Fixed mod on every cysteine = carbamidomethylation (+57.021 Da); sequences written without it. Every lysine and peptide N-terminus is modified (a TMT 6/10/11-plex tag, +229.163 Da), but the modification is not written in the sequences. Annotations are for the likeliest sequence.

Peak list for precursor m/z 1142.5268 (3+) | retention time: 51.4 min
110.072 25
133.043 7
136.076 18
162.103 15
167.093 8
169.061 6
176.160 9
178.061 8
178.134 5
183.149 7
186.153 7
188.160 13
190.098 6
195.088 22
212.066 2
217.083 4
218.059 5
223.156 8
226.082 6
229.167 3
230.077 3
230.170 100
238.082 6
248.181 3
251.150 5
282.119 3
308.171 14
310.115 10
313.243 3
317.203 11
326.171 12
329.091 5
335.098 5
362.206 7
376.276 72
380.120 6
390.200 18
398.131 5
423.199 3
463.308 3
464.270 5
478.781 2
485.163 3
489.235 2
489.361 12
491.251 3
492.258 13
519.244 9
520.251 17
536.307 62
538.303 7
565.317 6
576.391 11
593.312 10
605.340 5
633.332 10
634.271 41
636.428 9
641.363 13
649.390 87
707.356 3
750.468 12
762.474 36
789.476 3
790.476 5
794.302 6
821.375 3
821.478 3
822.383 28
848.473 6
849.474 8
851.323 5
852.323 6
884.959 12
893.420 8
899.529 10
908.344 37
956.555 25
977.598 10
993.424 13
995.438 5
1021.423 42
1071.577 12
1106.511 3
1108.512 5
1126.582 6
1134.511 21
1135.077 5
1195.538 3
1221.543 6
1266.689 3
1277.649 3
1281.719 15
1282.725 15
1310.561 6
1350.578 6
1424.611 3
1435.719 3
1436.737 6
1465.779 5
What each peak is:
110.07  immonium H
133.04  immonium C(cam)
136.08  immonium Y
167.09  GH-CO internal
195.09  GH internal
217.08  SE internal
218.06  CG internal
223.16  HI-CO internal
230.08  DN internal
230.17  cleaved tag
251.15  HI internal
308.17  GHI internal
310.12  DGH internal
326.17  PLD internal
362.21  a1
376.28  y1
390.20  b1
423.20  LDGH internal
478.78  y6(2+)
489.24  YPLD internal
491.25  a2
519.24  b2
520.25  PLDGH internal
536.31  y2
633.33  PLDGHI internal
634.27  b3
641.36  y9(2+)
649.39  y3
762.47  y4
794.30  b4
851.32  b5
899.53  y5
908.34  b6
956.56  y6
1021.42  b7
1071.58  y7
1106.51  a8
1134.51  b8
1221.54  b9
1281.72  y9
1282.73  y9 M+1
1350.58  b10
Putative peptide: CEDCGGLLSEGDNQGCYPLDGHILCK (0.99)
Modified residues: only the fixed ones
Formula: C136[13C]8H227N37[15N]2O49S4
Bond coverage: 18 of 25
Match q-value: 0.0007
Protein's organism: Mus musculus
Order taken from the database: G11-Y17, P18-L19

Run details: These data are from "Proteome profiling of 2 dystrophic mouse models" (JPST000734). Sample: Mus musculus. Sample conditions: strain: C57BL/6 background; material: tibialis anterior muscle; health: mixed: healthy and Duchenne muscular dystrophy models; time: 16 weeks of age; multiplexed genotypes: wild type, mdx, mdx52 (3 mice each); fraction: IEF fraction 17. For digestion, trypsin was used. Measured on Q Exactive (HCD).